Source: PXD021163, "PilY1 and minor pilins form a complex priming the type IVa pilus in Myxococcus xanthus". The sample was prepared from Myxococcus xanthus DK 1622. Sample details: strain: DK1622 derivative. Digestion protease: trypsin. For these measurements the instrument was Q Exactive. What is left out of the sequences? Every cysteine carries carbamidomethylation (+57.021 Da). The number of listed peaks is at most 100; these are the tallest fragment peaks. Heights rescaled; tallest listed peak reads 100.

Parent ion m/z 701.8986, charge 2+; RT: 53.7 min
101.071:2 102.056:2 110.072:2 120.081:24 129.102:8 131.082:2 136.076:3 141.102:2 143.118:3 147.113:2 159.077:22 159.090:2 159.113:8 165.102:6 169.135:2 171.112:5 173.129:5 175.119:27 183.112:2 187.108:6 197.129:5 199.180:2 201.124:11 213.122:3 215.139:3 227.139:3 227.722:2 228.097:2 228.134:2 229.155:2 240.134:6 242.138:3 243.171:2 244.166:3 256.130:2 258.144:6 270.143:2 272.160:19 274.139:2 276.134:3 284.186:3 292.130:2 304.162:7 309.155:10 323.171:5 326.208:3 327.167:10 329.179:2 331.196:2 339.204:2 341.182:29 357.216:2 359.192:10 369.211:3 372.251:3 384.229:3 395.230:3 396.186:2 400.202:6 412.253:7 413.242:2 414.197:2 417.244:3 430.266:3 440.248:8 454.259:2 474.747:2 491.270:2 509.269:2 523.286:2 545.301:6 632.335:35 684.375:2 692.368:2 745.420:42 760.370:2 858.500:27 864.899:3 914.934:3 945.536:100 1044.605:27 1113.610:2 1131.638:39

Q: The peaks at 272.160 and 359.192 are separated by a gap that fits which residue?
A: For a gap of 87.032, the match is serine (S), with residue mass 87.032.

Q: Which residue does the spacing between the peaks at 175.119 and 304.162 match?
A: Between the peaks lies a gap of 129.043, matching glutamate (E), for which the residue mass is 129.043.

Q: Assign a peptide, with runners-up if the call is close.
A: TGLSVSLLSQIER
Reliability: near certain, 99%
Other contenders: -

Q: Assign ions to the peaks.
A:
945.54 → y_8+
745.42 → y_6+
1131.64 → y_10+
632.34 → y_5+
341.18 → b_4-H2O+
858.50 → b_9+
1044.61 → y_9+
175.12 → y_1+
159.08 → b_2+
272.16 → b_3+
201.12 → LS internal
359.19 → b_4+
440.25 → b_5-H2O+
159.11 → SV-CO internal
304.16 → y_2+
240.13 → GLS-H2O internal
187.11 → SV internal
258.14 → GLS internal
171.11 → GL internal
173.13 → LS-CO internal
417.24 → y_3+
244.17 → a_3+
143.12 → GL-CO internal
183.11 → LS-H2O internal
329.18 → LSQ internal
101.07 → imm(Q)
102.06 → imm(E)
331.20 → a_4+
256.13 → SVS-H2O internal
274.14 → SVS internal
131.08 → a_2+
357.22 → GLSV internal